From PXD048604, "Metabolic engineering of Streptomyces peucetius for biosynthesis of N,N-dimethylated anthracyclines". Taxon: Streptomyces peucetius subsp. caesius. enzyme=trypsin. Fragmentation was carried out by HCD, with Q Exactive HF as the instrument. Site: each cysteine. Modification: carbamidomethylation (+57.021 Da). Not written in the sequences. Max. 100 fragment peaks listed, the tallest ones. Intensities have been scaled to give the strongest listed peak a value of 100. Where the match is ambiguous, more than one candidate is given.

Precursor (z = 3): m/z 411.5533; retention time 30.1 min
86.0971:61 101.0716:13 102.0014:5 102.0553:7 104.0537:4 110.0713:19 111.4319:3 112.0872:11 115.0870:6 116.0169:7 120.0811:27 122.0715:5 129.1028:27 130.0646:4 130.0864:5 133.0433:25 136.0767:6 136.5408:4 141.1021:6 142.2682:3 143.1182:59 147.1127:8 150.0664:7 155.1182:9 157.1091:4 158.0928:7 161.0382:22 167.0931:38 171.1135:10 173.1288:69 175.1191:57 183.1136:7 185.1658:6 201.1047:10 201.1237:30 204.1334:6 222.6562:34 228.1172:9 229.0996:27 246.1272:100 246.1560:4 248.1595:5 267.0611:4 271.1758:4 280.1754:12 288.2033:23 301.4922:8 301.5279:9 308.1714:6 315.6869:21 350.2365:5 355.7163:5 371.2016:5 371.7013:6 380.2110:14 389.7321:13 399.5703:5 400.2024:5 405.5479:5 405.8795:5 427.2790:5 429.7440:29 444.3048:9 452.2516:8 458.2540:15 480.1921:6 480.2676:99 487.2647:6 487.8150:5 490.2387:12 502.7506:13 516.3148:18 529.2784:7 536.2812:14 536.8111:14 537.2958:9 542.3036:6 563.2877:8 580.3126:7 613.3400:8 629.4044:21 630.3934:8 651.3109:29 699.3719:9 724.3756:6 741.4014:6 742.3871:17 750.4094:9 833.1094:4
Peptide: CITVEADRLR (confident)
PTMs: only the fixed ones | Chemical formula: C50H89N17O17S | Intensity explained: 51% | Cleavages seen: 8 of 9 | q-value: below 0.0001 | Protein: Sugar-binding domain-containing protein (OGH68_05990, A0ABY6IHC4) | Measured neutral mass: 1231.638 Da | Residues the ladder does not order: A6-D7
Fragment ions: 175.1191 is y(1)+ +R | 288.2033 is y(2)+ +L | 444.3048 is y(3)+ +R | 222.6562 is y(3)++ | 315.6869 is y(5)++ +AD | 380.2110 is y(6)++ +E | 429.7440 is y(7)++ +V | 480.2676 is y(8)++ +T | 536.8111 is y(9)++ +I | 157.1091 is y(1)-H2O+ | 158.0928 is y(1)-NH3+ | 271.1758 is y(2)-NH3+ | 427.2790 is y(3)-NH3+ | 542.3036 is y(4)-NH3+ | 613.3400 is y(5)-NH3+ | 741.4014 is y(6)-H2O+ | 742.3871 is y(6)-NH3+ | 371.2016 is y(6)-H2O++ | 133.0433 is a(1)+ | 246.1272 is a(2)+ | 405.5479 is p-H2O+++ | 405.8795 is p-NH3+++ | 173.1288 is internal TV-CO | 183.1136 is internal TV-H2O | 201.1237 is internal TV | 86.0971 is Imm-L/I | 102.0553 is Imm-E | 112.0872 is Imm-R-NH3